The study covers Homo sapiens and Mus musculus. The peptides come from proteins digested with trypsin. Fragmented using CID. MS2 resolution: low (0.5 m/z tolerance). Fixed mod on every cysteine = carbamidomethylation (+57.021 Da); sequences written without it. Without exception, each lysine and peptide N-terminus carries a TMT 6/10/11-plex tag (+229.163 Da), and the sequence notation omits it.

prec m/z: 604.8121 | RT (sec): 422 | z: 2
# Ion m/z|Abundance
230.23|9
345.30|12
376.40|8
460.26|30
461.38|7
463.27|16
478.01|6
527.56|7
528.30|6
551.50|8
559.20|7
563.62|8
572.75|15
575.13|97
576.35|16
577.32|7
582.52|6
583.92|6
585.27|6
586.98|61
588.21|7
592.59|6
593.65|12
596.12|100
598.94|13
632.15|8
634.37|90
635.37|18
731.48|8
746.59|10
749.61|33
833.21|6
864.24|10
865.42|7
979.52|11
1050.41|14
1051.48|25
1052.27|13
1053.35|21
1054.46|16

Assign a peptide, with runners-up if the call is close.
1. DDDGNSK - 0.99

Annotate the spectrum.
b1 345.30 | y1 376.40 | b2 460.26 | b2 isotope 461.38 | y2 463.27 | b3 575.13 | parent-H2O++ 596.12 | b4 632.15 | y4 634.37 | y4 isotope 635.37 | y5-H2O 731.48 | b5 746.59 | y5 749.61 | b6 833.21 | y6 864.24